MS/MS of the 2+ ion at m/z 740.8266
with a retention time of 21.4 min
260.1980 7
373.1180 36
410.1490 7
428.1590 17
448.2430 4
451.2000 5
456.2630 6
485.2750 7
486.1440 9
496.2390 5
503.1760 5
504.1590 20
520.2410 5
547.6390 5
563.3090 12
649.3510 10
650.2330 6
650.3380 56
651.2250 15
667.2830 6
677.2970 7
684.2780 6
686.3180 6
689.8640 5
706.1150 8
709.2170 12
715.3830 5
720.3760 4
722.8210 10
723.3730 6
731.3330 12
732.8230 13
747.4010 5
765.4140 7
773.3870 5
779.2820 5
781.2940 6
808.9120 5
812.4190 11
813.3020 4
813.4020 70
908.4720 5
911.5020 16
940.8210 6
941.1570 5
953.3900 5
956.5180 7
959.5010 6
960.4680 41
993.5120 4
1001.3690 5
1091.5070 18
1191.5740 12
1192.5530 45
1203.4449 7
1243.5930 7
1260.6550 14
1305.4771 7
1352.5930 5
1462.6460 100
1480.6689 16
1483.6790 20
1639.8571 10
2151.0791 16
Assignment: QC[Carbamidomethyl]TMFYSTSN[Deamidated]IK
Conf.: very likely, 95%
Theoretical neutral mass: 1479.6374 Da
Intensity explained: 41%
Bonds covered: 8 of 11
Observed mass: 1479.639 Da
Order not shown by the fragments: T8-N10, I11-K12
Peak identities:
260.1980 7 y2
373.1180 36 b3-NH3
410.1490 7 unassigned
428.1590 17 unassigned
448.2430 4 unassigned
451.2000 5 unassigned
456.2630 6 unassigned
485.2750 7 unassigned
486.1440 9 unassigned
496.2390 5 unassigned
503.1760 5 b4-H2O
504.1590 20 b4-NH3
520.2410 5 unassigned
547.6390 5 unassigned
563.3090 12 y5
649.3510 10 unassigned
650.2330 6 unassigned
650.3380 56 y6
651.2250 15 b5-NH3
667.2830 6 unassigned
677.2970 7 unassigned
684.2780 6 unassigned
686.3180 6 unassigned
689.8640 5 unassigned
706.1150 8 unassigned
709.2170 12 unassigned
715.3830 5 unassigned
720.3760 4 unassigned
722.8210 10 unassigned
723.3730 6 unassigned
731.3330 12 unassigned
732.8230 13 unassigned
747.4010 5 unassigned
765.4140 7 unassigned
773.3870 5 unassigned
779.2820 5 unassigned
781.2940 6 unassigned
808.9120 5 unassigned
812.4190 11 unassigned
813.3020 4 b6-H2O
813.4020 70 y7
908.4720 5 unassigned
911.5020 16 unassigned
940.8210 6 unassigned
941.1570 5 unassigned
953.3900 5 unassigned
956.5180 7 unassigned
959.5010 6 unassigned
960.4680 41 y8
993.5120 4 unassigned
1001.3690 5 unassigned
1091.5070 18 y9
1191.5740 12 unassigned
1192.5530 45 y10
1203.4449 7 b10-H2O
1243.5930 7 unassigned
1260.6550 14 unassigned
1305.4771 7 unassigned
1352.5930 5 y11
1462.6460 100 unassigned
1480.6689 16 unassigned
1483.6790 20 unassigned
1639.8571 10 unassigned
2151.0791 16 unassigned

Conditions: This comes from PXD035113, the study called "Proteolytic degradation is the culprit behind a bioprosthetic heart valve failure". Species sampled: Homo sapiens. Peptides were produced with trypsin as the protease. MS/MS acquired on maXis.